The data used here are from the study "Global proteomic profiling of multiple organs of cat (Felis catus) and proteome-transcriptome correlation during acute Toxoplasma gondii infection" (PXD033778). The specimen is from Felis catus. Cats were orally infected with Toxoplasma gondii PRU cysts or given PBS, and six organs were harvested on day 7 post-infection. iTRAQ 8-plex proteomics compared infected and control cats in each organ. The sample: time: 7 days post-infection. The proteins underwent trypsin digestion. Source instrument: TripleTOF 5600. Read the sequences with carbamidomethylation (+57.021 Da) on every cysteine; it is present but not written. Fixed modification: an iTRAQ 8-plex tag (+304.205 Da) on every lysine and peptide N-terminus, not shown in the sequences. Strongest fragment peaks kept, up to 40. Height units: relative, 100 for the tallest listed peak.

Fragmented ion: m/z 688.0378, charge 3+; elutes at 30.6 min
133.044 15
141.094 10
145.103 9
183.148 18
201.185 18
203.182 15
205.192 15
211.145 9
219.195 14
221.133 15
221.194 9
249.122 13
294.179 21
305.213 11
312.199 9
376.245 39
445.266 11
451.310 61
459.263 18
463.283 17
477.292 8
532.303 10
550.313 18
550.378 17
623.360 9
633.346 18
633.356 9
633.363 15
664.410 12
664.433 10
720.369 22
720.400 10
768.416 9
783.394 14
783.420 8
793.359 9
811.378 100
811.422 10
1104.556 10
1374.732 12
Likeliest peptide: ASSTCPLTFENVK, near certain, 99%
Modifications: only the fixed ones
Calculated monoisotopic mass: 2061.1026 Da
Precursor error: -5.3 ppm
Cleavages seen: 7 of 12
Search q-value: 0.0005
Species: Felis catus
Matched peaks: 249.122: TF internal, 376.245: b1, 445.266: b2-H2O, 451.310: y1, 463.283: b2, 532.303: b3-H2O, 550.313: b3, 550.378: y2, 633.356: b4-H2O, 664.433: y3, 793.359: b5-H2O, 811.378: b5, 1104.556: b8-H2O